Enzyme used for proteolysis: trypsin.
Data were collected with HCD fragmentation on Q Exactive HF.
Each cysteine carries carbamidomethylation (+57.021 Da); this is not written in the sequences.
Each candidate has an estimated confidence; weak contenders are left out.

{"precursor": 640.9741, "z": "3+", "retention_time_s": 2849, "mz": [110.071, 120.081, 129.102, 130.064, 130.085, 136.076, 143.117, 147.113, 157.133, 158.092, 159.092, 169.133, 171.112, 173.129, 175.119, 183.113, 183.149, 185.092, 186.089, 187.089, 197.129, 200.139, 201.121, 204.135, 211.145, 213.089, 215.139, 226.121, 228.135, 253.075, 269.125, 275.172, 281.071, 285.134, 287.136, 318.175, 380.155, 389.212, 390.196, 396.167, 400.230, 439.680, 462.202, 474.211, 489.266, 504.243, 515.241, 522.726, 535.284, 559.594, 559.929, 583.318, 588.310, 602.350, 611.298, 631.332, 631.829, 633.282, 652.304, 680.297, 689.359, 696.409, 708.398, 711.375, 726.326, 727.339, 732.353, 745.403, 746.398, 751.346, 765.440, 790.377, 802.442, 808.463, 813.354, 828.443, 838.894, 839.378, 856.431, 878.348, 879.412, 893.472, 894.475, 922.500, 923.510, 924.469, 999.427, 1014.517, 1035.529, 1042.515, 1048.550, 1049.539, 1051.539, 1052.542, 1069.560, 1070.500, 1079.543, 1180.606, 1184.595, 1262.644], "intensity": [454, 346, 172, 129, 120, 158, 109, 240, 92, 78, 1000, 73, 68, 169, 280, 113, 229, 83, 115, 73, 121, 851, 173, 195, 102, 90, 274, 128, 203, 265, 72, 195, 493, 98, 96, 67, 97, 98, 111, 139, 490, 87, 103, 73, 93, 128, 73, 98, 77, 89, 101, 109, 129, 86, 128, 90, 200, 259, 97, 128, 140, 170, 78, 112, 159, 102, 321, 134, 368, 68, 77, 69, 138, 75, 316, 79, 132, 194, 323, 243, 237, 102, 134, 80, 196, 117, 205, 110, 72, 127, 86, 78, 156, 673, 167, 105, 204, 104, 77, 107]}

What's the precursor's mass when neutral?
1919.900 Da, found by subtracting 1.00728 from the m/z and multiplying the difference by 3.

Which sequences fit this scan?
RPTVIECWFVEDAGGGK
Conf.: 90%

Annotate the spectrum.
120.081 → F immonium
129.102 → y1-H2O
130.085 → y1-NH3
147.113 → y1
159.092 → W immonium
186.089 → internal AGG
204.135 → y2
318.175 → y4
389.212 → y5
504.243 → y6
633.282 → y7
696.409 → b6
732.353 → y8
828.443 → a7
856.431 → b7
879.412 → y9
1014.517 → a8
1042.515 → b8

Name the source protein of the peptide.
TAP binding protein (TAPBP, A0AAA9SIH1), residues 21 to 37.

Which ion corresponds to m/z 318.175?
m/z 318.175 is due to y4, that is, the last 4 residues (GGGK), charge 1+.